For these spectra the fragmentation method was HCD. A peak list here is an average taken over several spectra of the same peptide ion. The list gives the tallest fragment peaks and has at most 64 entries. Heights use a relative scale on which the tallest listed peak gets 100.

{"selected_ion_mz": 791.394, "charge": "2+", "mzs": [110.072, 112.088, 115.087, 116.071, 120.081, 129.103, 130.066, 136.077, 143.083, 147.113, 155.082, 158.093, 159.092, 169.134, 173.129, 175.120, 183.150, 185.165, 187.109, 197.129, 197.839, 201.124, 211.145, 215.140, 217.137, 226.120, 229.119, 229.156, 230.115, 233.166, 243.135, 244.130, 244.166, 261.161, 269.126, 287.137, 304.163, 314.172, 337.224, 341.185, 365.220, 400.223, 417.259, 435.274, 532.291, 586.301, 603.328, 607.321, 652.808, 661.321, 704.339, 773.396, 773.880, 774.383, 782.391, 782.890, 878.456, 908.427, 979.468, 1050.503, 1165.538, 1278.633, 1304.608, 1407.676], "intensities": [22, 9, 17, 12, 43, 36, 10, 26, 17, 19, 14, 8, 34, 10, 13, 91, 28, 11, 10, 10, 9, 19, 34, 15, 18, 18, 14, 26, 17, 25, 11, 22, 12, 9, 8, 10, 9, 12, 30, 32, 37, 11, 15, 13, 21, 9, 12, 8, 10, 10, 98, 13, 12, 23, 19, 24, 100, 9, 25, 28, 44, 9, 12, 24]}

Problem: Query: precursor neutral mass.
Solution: 1580.773 Da, which is the difference m/z − 1.00728 multiplied by 2.

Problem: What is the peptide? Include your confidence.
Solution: LFRDGDGFAWIER
Confidence: 99%
Runners-up: none close

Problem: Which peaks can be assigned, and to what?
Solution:
imm. R-NH3: 112.088
imm. F: 120.081
y1-NH3+: 158.093
imm. W: 159.092
y1+: 175.120
internal IE-CO: 215.140
a2+: 233.166
internal IE: 243.135
b2+: 261.161
y2-NH3+: 287.137
y2+: 304.163
b3+: 417.259
b4+: 532.291
y4-NH3+: 586.301
y4+: 603.328
y11-NH3++: 652.808
y11++: 661.321
b6+: 704.339
prec-H2O++: 782.391
prec-NH3++: 782.890
y7+: 878.456
b8+: 908.427
b9+: 979.468
y9+: 1050.503
b10+: 1165.538
b11+: 1278.633
y11-NH3+: 1304.608
b12+: 1407.676